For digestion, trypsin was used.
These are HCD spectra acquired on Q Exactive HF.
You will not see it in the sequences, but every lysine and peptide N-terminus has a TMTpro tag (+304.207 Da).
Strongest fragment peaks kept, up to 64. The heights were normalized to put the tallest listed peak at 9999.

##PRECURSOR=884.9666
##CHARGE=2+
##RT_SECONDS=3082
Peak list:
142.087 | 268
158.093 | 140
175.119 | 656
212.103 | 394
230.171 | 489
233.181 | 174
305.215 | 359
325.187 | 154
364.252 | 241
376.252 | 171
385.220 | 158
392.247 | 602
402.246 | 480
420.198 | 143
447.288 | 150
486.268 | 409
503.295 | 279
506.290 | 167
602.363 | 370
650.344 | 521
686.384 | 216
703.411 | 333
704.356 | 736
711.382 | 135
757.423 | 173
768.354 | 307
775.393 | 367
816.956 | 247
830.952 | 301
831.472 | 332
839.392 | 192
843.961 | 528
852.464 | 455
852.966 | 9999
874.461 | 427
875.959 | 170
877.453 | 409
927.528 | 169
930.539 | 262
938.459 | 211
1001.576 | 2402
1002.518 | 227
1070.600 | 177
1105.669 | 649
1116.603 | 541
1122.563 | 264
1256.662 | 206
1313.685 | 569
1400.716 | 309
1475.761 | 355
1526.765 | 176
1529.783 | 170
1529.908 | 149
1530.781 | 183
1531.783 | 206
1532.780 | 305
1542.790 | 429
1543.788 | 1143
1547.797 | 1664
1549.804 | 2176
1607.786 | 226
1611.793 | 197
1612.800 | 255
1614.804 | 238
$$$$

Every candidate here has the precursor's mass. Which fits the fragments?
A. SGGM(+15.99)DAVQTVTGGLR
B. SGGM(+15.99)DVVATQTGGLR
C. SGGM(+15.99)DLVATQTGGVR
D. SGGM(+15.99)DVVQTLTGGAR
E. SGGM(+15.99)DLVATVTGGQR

The answer is A, SGGM(+15.99)DAVQTVTGGLR.

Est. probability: 99%
Fragment matches: y1-NH3 at 158.093, y1 at 175.119, tag ion at 305.215, a1 at 364.252, y4-NH3 at 385.220, b1 at 392.247, y4 at 402.246, y5-NH3 at 486.268, y5 at 503.295, b3 at 506.290, y6 at 602.363, y7-NH3 at 686.384, y7 at 703.411, b5-CH4SO at 704.356, b5 at 768.354, b6-CH4SO at 775.393, y8 at 831.472, b6 at 839.392, precursor-CH4SO^2 at 852.966, b7-CH4SO at 874.461, precursor-H2O^2 at 875.959, y9 at 930.539, b7 at 938.459, y10 at 1001.576, b8-CH4SO at 1002.518, y11 at 1116.603, y13-CH4SO at 1256.662, y14-CH4SO at 1313.685